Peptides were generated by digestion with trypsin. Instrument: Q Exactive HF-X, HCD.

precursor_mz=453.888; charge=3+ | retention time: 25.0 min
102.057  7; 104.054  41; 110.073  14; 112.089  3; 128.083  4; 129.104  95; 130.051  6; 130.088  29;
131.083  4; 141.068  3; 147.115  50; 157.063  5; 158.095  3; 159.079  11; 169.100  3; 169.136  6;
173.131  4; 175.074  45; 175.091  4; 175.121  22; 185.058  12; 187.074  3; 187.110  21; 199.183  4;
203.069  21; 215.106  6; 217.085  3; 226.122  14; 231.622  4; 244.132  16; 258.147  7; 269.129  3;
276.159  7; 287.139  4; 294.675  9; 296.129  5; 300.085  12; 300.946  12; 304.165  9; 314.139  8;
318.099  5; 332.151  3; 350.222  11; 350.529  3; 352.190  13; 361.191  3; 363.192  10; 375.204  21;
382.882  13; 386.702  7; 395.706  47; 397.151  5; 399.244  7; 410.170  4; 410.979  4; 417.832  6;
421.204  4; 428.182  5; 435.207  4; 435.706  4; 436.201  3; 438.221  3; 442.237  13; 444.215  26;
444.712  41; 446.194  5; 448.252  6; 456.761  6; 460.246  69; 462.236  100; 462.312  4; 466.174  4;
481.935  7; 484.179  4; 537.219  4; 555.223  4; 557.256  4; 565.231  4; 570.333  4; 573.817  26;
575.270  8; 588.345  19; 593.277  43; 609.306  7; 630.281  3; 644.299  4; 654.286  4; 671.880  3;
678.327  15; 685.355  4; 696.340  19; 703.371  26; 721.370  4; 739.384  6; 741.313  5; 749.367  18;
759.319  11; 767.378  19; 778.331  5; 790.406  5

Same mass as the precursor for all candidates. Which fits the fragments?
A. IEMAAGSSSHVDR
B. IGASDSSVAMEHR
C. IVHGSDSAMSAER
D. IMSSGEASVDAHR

The answer is C. Compare the matched b and y ions: 1 for A, 2 for B, 10 for C and 1 for D.

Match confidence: 99%
Fragment annotation: y1 (175.121), y2 (304.165), y3 (375.204), y4 (462.236), y4++ (231.622), y5 (593.277), b3 (350.222), b6 (609.306), b7 (696.340), b8 (767.378), y1-NH3 (158.095), y2-NH3 (287.139), y5-H2O (575.270), b7-H2O (678.327), b8-H2O (749.367), a8 (739.384), HGSD internal (397.151), imm. E (102.057), imm. M (104.054), imm. H (110.073), imm. R-NH3 (112.089)